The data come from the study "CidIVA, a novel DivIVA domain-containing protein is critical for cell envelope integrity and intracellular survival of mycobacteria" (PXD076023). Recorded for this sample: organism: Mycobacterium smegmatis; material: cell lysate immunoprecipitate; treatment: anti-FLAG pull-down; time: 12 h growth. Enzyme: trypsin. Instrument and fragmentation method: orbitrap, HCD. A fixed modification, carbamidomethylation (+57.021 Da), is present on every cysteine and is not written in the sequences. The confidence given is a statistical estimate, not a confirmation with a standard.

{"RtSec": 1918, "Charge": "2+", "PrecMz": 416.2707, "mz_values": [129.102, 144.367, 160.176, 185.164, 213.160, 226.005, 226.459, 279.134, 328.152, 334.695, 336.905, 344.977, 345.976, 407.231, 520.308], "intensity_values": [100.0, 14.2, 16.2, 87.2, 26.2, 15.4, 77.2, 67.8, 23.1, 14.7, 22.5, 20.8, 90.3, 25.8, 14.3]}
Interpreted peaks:
279.134 y2
407.231 y3
520.308 y4
213.160 b2
185.164 a2
Putative peptide: LVVIKPY, 98%
Modifications: none
Formula: C42H70N8O9
Precursor mass error: +0.3 ppm
Matched intensity: 36%
Termini: one end was not made by the enzyme
Order not fixed by the main ion series: L1-V2, P6-Y7